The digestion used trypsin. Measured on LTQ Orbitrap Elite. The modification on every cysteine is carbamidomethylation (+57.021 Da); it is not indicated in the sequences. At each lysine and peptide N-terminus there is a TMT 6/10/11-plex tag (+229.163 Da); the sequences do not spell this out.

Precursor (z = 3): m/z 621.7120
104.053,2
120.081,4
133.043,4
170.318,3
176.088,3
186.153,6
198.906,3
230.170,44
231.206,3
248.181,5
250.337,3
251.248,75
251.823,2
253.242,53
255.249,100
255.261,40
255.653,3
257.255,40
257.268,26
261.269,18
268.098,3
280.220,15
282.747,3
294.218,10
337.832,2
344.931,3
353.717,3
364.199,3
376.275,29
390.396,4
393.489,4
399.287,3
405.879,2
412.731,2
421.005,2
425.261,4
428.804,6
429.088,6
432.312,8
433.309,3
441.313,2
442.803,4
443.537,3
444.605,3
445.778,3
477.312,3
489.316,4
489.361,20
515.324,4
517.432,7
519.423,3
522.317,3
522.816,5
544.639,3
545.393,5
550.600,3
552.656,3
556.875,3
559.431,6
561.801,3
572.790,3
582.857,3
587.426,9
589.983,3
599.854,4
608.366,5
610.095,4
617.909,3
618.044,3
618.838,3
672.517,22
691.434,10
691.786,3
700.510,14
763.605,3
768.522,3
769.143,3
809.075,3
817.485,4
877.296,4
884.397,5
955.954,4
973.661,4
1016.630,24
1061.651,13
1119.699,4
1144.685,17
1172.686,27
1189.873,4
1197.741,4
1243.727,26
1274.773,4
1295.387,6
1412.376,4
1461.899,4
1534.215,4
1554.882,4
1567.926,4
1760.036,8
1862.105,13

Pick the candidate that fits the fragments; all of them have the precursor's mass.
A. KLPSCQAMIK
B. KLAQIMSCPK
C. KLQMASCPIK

A: KLPSCQAMIK. Matched b and y ions by option: 11 for A, 4 for B and 5 for C.

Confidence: 99%
Annotated peaks:
- 104.053: immonium M
- 133.043: immonium C(cam)
- 230.170: tag ion
- 294.218: b1²⁺
- 376.275: y1
- 399.287: b3²⁺
- 442.803: b4²⁺
- 489.361: y2
- 522.816: b5²⁺
- 559.431: a1
- 587.426: b1
- 672.517: a2
- 691.434: y4
- 700.510: b2
- 1144.685: a6
- 1172.686: b6
- 1243.727: b7